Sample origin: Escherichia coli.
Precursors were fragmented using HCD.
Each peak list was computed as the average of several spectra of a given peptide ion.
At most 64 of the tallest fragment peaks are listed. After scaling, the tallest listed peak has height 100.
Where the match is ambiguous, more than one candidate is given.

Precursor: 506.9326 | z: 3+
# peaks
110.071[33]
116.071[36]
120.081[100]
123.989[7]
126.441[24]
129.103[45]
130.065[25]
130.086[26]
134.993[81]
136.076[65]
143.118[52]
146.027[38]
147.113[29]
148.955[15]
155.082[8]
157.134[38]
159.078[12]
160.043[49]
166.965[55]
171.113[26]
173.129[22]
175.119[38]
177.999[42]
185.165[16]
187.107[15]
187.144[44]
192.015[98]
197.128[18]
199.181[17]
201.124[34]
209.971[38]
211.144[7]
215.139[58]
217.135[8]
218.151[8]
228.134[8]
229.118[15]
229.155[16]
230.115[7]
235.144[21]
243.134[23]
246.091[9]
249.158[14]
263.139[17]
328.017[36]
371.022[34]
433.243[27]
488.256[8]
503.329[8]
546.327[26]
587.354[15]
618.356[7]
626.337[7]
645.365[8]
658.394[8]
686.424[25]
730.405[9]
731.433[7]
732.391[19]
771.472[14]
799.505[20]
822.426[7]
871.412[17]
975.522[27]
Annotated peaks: 147.113 [y1 +K]; 218.151 [y2 +A]; 433.243 [y4 +SQ]; 546.327 [y5 +I]; 732.391 [y7 +GE]; 129.103 [y1-H2O]; 130.086 [y1-NH3]; 201.124 [y2-NH3]; 157.134 [a2]
Putative IDs: {"LALCDIASGEISQAK": "probable"}
Formula: C64H111N17O23S
Matched intensity: 15%